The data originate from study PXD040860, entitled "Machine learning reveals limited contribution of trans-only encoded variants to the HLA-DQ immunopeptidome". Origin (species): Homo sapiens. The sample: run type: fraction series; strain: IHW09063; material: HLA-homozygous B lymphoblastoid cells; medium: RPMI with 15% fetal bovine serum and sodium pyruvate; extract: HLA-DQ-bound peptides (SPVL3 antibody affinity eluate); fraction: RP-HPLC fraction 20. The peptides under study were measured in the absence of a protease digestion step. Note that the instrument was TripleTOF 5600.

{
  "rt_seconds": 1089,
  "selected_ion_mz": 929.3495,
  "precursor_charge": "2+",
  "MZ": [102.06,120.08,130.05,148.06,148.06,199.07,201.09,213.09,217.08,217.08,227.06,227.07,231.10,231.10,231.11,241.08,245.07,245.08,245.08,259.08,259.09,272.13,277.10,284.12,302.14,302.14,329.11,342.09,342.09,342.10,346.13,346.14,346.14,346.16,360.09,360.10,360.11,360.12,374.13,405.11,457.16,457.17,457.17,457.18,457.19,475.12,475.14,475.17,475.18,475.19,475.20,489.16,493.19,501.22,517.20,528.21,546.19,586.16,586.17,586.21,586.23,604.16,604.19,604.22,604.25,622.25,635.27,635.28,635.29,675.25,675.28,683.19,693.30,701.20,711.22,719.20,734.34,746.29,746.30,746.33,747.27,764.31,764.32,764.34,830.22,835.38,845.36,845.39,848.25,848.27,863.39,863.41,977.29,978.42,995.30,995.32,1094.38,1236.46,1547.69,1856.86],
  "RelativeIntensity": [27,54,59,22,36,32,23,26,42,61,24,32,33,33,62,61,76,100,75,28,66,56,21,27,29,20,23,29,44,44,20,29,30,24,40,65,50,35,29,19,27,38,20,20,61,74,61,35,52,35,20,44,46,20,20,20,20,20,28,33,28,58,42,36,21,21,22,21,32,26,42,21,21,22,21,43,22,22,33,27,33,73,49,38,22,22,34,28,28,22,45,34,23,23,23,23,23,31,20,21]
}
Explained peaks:
148.06: y1
277.10: y2
995.30: y8
1094.38: y9
1236.46: y11
245.08: b2
493.19: b4
622.25: b5
693.30: b6
764.31: b7
863.39: b8
978.42: b9
130.05: y1-H2O
259.09: y2-H2O
977.29: y8-H2O
227.07: b2-H2O
374.13: b3-H2O
475.18: b4-H2O
604.22: b5-H2O
675.25: b6-H2O
746.30: b7-H2O
845.36: b8-H2O
102.06: a1
217.08: a2
272.13: EAA internal
302.14: TEA internal
342.09: DED-H2O internal
360.11: DED internal
475.14: DEDD internal
489.16: EDDE internal
120.08: imm(F)
Plausible peptides:
#1 EDFTEAAVDEDDEDEE (0.99)
Chemical formula: C74H104N16O40; Error: +13.4 ppm; Backbone bonds with an ion: 9 of 15; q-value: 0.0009; Organism: Homo sapiens